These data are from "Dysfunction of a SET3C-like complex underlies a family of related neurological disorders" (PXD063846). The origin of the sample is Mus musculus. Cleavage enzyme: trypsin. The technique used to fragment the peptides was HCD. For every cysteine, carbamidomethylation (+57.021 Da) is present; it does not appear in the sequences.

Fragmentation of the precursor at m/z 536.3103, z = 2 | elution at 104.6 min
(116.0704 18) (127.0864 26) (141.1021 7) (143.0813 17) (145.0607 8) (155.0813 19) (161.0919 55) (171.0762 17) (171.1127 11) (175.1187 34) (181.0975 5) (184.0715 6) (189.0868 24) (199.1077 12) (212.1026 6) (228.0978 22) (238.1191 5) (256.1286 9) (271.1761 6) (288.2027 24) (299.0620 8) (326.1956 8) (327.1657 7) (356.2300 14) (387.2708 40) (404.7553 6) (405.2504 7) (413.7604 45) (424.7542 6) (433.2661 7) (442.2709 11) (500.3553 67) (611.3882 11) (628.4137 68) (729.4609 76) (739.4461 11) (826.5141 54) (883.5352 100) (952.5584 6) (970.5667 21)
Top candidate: TSGPTQLVLR
Confidence in the match: 0.99
Competing matches: none close
PTMs: none | Calculated mass: 1070.6084 Da | Precursor error: -2.2 ppm | Matched intensity: 90% | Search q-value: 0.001 | Source protein: F-box-like/WD repeat-containing protein TBL1XR1 (Tbl1xr1, Q8BHJ5) | Protein's organism: Mus musculus | Measured neutral mass: 1070.606 Da | Termini: one end was not made by the enzyme
Ions assigned: internal-GP-CO at 127.0864, internal-SG at 145.0607, internal-GP at 155.0813, a2 at 161.0919, b2-H2O at 171.0762, internal-PT-CO at 171.1127, y1 at 175.1187, internal-PT-H2O at 181.0975, b2 at 189.0868, internal-PT at 199.1077, b3-H2O at 228.0978, internal-GPT-H2O at 238.1191, internal-GPT at 256.1286, y2-NH3 at 271.1761, y2 at 288.2027, internal-PTQ at 327.1657, y6-H2O^2+ at 356.2300, y3 at 387.2708, y7-H2O^2+ at 404.7553, y7-NH3^2+ at 405.2504, y7^2+ at 413.7604, y8-H2O^2+ at 433.2661, y8^2+ at 442.2709, y4 at 500.3553, y5-NH3 at 611.3882, y5 at 628.4137, y6 at 729.4609, y7 at 826.5141, y8 at 883.5352, y9-H2O at 952.5584, y9 at 970.5667